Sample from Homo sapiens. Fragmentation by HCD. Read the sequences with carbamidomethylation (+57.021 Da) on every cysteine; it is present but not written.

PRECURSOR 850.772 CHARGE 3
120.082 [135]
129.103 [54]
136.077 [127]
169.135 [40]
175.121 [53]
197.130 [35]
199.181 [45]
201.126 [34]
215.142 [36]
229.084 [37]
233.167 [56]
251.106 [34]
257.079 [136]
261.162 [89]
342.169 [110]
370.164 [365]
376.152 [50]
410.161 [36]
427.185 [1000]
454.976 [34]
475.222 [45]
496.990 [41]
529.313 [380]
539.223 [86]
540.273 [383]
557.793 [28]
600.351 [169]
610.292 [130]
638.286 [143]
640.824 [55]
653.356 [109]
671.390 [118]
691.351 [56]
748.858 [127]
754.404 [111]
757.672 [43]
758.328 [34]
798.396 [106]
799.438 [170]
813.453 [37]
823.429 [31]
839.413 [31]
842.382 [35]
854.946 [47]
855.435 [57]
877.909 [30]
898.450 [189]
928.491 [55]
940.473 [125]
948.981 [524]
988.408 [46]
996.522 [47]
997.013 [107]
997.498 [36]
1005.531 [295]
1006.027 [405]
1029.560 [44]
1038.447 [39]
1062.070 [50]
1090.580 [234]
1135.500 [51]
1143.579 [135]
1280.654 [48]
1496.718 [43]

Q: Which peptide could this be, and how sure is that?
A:
1. EQLGLLTSIVDTHNTEQAAPSGLR (very likely)

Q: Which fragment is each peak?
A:
175.121 y1
529.313 y5
600.351 y6
671.390 y7
799.438 y8
928.491 y9
1143.579 y11
1280.654 y12
640.824 y12^2
691.351 y13^2
1496.718 y14
748.858 y14^2
798.396 y15^2
854.946 y16^2
898.450 y17^2
948.981 y18^2
1005.531 y19^2
1062.070 y20^2
1090.580 y21^2
940.473 b17^2
996.522 y19-H2O^2
997.013 y19-NH3^2
197.130 internal LT-H2O
201.126 internal SI
215.142 internal LT
1006.027 y19^2 M+1

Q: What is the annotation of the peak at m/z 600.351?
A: The signal at m/z 600.351 is annotated y6: the last 6 residues (APSGLR), charge 1+.

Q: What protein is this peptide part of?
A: GRAM domain-containing protein 2B (GRAMD2B, Q96HH9), residues 373 to 396.

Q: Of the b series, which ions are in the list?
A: b17.

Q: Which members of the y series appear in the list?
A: y1, y5, y6, y7, y8, y9, y11, y12, y13, y14, y15, y16, y17, y18, y19, y20 and y21.